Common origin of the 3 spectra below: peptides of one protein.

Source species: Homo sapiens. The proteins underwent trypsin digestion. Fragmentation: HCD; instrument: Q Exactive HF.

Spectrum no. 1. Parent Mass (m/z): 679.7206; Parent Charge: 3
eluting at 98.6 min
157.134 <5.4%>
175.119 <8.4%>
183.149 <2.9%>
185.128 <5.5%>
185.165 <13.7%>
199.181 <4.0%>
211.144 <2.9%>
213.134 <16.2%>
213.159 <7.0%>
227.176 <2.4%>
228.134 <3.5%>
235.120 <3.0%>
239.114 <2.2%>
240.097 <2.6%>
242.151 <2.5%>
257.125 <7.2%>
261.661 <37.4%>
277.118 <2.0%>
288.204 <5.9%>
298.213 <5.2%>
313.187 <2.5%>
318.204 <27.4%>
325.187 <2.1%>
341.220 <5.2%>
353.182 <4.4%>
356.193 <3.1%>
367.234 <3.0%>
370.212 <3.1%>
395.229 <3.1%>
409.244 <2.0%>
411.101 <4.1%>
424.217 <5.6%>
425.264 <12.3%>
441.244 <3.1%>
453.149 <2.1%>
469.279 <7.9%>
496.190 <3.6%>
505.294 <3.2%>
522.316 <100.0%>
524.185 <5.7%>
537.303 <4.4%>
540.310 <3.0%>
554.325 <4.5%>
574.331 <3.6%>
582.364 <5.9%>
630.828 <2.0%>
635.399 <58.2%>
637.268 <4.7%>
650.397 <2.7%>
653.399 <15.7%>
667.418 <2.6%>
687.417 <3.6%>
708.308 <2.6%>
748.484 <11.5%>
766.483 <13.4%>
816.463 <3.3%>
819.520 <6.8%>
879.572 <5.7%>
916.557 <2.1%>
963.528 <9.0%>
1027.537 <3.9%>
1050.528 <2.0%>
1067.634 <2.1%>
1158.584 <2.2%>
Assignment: IVQQIAILMGC(+47.98)AILPHLR (prob. 90%)
Peak annotations: 157.134 -> int. IA-CO, 175.119 -> y1, 183.149 -> int. LP-CO, 185.128 -> int. IA, 185.165 -> a2, 199.181 -> int. IL-CO, 211.144 -> int. LP, 213.134 -> y3++, 213.159 -> b2, 227.176 -> int. IL, 228.134 -> int. VQ, 235.120 -> int. PH, 242.151 -> int. QI, 257.125 -> int. QQ, 261.661 -> y4++, 288.204 -> y2, 298.213 -> int. IAI, 313.187 -> int. QIA, 318.204 -> y5++, 341.220 -> b3, 356.193 -> int. VQQ, 370.212 -> int. QQI, 411.101 -> int. MGC(+47.98)A, 425.264 -> y3, 441.244 -> int. QQIA, 453.149 -> int. LMGC(+47.98), 469.279 -> b4, 505.294 -> y4-NH3, 522.316 -> y4, 582.364 -> b5, 635.399 -> y5, 653.399 -> b6, 748.484 -> y6, 766.483 -> b7, 819.520 -> y7, 879.572 -> b8, 1027.537 -> y9, 1067.634 -> b10, 1158.584 -> y10

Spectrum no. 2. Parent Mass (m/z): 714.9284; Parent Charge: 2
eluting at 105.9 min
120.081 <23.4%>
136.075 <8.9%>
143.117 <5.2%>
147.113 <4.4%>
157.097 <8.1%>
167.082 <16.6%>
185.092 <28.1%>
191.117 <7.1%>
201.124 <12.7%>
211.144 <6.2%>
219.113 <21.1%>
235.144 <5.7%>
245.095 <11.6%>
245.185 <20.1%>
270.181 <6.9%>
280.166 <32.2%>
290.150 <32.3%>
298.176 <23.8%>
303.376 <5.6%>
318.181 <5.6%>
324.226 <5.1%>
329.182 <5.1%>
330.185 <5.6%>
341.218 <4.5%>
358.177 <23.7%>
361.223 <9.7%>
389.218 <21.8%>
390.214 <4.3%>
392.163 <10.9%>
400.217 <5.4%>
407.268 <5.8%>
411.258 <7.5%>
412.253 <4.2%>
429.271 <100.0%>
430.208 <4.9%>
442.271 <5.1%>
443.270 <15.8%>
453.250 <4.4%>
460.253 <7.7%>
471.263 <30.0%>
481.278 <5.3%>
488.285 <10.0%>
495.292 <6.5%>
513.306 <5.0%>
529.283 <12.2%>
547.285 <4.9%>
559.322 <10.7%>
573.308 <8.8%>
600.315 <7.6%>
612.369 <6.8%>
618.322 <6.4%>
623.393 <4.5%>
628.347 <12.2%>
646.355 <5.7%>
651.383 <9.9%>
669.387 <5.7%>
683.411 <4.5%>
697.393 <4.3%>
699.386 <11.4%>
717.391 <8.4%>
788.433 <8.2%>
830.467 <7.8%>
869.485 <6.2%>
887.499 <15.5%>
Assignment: AFAVVASALGIPSLL (prob. 99%)
Peak annotations: 120.081 -> imm F, 157.097 -> int. PS-CO, 167.082 -> int. PS-H2O, 185.092 -> int. PS, 191.117 -> a2, 201.124 -> int. SL, 211.144 -> int. IP, 219.113 -> b2, 245.185 -> y2, 270.181 -> int. AVV, 280.166 -> int. IPS-H2O, 290.150 -> b3, 298.176 -> int. IPS, 318.181 -> int. FAV, 329.182 -> int. VASA, 341.218 -> int. AVVA, 361.223 -> a4, 389.218 -> b4, 411.258 -> y4-H2O, 429.271 -> y4, 488.285 -> b5, 559.322 -> b6, 628.347 -> b7-H2O, 646.355 -> b7, 699.386 -> b8-H2O, 717.391 -> b8, 830.467 -> b9, 869.485 -> b10-H2O, 887.499 -> b10

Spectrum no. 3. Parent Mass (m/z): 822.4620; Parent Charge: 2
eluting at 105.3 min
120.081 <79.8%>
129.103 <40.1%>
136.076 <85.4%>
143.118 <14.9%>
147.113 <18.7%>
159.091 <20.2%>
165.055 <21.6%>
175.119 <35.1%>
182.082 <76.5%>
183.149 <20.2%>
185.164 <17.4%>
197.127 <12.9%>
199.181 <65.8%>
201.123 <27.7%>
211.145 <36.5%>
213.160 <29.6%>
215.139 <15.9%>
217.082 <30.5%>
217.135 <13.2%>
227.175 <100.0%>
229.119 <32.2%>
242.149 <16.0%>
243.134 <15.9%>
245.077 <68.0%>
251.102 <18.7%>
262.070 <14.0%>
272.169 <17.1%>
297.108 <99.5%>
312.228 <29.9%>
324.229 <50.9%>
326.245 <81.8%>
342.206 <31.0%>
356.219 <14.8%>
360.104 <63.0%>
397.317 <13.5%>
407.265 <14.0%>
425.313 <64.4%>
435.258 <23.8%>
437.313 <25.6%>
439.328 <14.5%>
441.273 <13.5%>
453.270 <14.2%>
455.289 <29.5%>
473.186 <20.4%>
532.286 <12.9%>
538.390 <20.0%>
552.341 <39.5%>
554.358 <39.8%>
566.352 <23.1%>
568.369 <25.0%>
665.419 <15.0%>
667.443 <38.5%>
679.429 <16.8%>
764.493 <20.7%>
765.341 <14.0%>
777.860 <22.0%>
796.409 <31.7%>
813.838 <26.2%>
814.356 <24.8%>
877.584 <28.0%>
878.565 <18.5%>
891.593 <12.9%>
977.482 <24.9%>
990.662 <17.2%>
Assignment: ILVVIEPLLIDEDY (prob. 99%)
Peak annotations: 136.076 -> imm Y, 182.082 -> y1, 199.181 -> a2, 227.175 -> b2, 297.108 -> y2, 312.228 -> int. LVV, 324.229 -> int. PLL, 326.245 -> b3, 342.206 -> int. VIE, 360.104 -> int. DED, 397.317 -> a4, 425.313 -> b4, 437.313 -> int. PLLI, 441.273 -> int. VVIE, 453.270 -> int. IEPL, 455.289 -> int. LLID, 473.186 -> int. IDED, 552.341 -> int. PLLID, 667.443 -> b6, 764.493 -> b7, 877.584 -> b8, 977.482 -> y8, 990.662 -> b9

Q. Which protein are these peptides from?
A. Splicing factor 3B subunit 1 (SF3B1, O75533).

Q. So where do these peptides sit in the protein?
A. ILVVIEPLLIDEDY (574-587), AFAVVASALGIPSLL (631-645), IVQQIAILMGCAILPHLR (667-684).

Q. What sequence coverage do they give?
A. Out of 1304 residues, 47; that is 4%.